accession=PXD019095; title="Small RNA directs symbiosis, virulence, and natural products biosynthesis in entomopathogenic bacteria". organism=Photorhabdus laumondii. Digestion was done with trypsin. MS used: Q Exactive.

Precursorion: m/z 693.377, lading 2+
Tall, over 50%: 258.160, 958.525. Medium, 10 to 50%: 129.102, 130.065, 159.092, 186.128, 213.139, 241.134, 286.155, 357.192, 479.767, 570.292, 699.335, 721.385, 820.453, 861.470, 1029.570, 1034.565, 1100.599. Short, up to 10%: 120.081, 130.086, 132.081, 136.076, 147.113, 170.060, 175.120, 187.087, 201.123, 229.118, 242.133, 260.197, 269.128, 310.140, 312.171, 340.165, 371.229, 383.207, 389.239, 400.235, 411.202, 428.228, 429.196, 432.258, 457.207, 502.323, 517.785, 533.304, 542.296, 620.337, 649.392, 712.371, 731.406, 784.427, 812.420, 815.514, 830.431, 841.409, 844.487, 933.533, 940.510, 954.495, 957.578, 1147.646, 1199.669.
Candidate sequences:
1. WVAAPPDFIELK [0.99]
Chemical formula: C68H100N14O17
Monoisotopic mass: 1384.7391 Da
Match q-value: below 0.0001
Taxon: Photorhabdus laumondii
Observed mass: 1384.739 Da
Order not shown by the fragments: P6-D7
Ion assignments:
| m/z | ion |
|---|---|
| 147.11 | y1 |
| 260.20 | y2 |
| 389.24 | y3 |
| 502.32 | y4 |
| 649.39 | y5 |
| 861.47 | y7 |
| 958.53 | y8 |
| 479.77 | y8 2+ |
| 1029.57 | y9 |
| 1100.60 | y10 |
| 1199.67 | y11 |
| 286.16 | b2 |
| 357.19 | b3 |
| 428.23 | b4 |
| 129.10 | y1-H2O |
| 130.09 | y1-NH3 |
| 371.23 | y3-H2O |
| 940.51 | y8-H2O |
| 258.16 | a2 |
| 400.24 | a4 |
| 310.14 | internal PPD |
| 457.21 | internal PPDF |
| 570.29 | internal PPDFI |
| 699.34 | internal PPDFIE |
| 120.08 | imm F |
| 159.09 | imm W |